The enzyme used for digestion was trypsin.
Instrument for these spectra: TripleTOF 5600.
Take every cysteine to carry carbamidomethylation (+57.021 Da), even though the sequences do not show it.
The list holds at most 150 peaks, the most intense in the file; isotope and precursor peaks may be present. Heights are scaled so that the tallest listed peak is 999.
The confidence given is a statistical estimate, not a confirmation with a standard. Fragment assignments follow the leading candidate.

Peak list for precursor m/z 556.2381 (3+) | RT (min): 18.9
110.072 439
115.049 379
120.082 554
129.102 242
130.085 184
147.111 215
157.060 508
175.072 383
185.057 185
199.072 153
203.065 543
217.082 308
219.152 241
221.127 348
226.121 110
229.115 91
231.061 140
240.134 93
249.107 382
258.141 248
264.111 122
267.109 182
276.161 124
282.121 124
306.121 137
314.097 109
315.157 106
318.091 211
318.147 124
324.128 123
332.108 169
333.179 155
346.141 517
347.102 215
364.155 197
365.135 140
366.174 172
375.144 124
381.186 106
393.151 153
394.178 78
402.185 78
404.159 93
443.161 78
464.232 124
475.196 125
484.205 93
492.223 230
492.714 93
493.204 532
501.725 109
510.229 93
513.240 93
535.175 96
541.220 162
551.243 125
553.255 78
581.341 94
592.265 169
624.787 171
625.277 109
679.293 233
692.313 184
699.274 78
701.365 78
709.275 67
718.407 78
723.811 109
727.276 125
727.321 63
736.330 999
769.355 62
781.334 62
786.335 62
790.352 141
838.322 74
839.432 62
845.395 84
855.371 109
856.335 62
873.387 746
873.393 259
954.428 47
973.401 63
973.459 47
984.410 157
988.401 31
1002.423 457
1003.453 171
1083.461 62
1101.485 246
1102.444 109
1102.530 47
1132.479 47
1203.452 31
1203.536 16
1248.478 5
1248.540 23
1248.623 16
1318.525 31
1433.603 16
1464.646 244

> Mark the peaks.
110.072  Imm-H
120.082  Imm-F
129.102  y1-H2O
130.085  y1-NH3
147.111  y1
175.072  a2
185.057  b2-H2O
199.072  int(DT-H2O)
203.065  b2
217.082  int(DT)
229.115  int(VE)
231.061  int(DD)
258.141  y2-H2O
264.111  int(HGS-H2O)
267.109  int(EH)
282.121  int(HGS)
306.121  int(EHG-H2O)
314.097  int(DDT-H2O)
318.091  b3
324.128  int(EHG)
332.108  int(DDT)
333.179  y3
347.102  int(CGE)
366.174  int(VEH)
381.186  int(HGSV)
404.159  int(GSVC)
475.196  y4-H2O
492.714  y9-H2O++
493.204  y4
501.725  y9++
513.240  int(FVEH)
551.243  y10++
592.265  y5
624.787  y11++
679.293  y6
723.811  y13-H2O++
736.330  y7
781.334  y14-H2O++
790.352  y14++
855.371  y8-H2O
873.387  y8
984.410  y9-H2O
988.401  b9
1002.423  y9
1101.485  y10
1248.540  y11
1464.646  y13

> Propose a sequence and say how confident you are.
1. SDDTFVEHGSVCGEK (confidence 0.99)

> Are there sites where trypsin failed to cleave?
None were missed.

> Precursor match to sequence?
m/z calculated: 556.2386. Resulting error: -1.0 ppm.